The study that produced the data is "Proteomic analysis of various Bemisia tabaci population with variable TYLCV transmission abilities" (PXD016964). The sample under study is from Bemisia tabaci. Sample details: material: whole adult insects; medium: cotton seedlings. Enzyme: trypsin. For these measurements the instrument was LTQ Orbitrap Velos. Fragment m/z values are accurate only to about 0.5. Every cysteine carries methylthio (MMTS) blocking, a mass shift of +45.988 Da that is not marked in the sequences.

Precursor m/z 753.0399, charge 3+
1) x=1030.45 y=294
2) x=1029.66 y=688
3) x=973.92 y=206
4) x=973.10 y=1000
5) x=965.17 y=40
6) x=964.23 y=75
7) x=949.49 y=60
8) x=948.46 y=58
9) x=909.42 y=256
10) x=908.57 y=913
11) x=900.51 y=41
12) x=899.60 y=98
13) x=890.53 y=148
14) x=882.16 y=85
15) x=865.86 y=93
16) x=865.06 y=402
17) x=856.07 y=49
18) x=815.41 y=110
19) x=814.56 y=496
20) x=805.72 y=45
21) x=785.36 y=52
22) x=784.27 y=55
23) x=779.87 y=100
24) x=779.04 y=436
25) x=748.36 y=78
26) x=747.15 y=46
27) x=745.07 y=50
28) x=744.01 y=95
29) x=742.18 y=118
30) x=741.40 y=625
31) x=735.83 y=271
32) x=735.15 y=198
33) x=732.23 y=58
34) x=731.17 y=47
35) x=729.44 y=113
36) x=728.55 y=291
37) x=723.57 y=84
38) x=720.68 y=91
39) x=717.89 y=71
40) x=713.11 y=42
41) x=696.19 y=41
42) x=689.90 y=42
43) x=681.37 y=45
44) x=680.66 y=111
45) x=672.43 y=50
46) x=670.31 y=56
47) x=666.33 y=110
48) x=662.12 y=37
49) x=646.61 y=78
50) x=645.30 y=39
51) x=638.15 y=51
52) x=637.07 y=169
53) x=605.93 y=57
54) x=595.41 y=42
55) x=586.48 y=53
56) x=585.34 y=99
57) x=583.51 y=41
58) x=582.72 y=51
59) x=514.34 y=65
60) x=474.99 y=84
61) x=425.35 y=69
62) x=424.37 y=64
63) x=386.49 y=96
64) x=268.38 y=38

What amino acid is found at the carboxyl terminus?
R, that is, arginine.

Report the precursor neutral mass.
Using (m/z − 1.00728) × 3, the mass is 2256.098 Da.

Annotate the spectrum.
y4 (514.34), y5 +A (585.34), y6 +Y (748.36), y8^2 +SI (474.99), y12^2 (728.55), y13^2 +T (779.04), y14^2 +A (814.56), y15^2 +T (865.06), y16^2 +S (908.57), y17^2 +E (973.10), y18^2 +I (1029.66), y16-H2O^2 (899.60)

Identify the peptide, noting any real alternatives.
QAIESTATYQSESIYAKPNR (prob. 99%)

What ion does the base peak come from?
The ion at m/z 973.10 is y17^2, corresponding to the last 17 residues (ESTATYQSESIYAKPNR), charge 2+.

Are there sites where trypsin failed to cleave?
None were missed.

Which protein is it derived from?
LIM zinc-binding domain-containing protein (BEMITA_LOCUS429, A0A9N9ZWE0), residues 122 to 141.

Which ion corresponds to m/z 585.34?
That peak, m/z 585.34, is y5: the last 5 residues (AKPNR), charge 1+.